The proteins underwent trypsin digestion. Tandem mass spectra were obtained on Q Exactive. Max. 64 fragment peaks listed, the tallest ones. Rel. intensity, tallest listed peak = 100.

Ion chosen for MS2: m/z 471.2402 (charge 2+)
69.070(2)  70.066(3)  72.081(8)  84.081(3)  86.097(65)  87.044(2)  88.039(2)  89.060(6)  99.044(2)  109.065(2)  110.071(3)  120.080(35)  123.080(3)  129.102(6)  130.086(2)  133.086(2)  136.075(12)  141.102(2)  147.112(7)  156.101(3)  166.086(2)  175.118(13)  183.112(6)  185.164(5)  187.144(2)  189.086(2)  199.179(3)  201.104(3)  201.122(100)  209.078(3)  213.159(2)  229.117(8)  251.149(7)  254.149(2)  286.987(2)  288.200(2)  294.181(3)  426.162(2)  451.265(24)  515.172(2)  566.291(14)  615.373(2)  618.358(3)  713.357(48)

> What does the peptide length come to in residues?
A total of 7 residues.

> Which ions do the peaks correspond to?
a2 (201.12), immonium L/I (86.10), y5 (713.36), immonium F (120.08), y3 (451.27), y4 (566.29), y1 (175.12), immonium Y (136.08), b2 (229.12), internal FDY (426.16), a1 (88.04), y2 (288.20)

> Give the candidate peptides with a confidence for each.
DIFDYIR - very strong

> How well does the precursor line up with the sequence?
Taking 471.2400 as the calculated m/z, the error equals +0.4 ppm.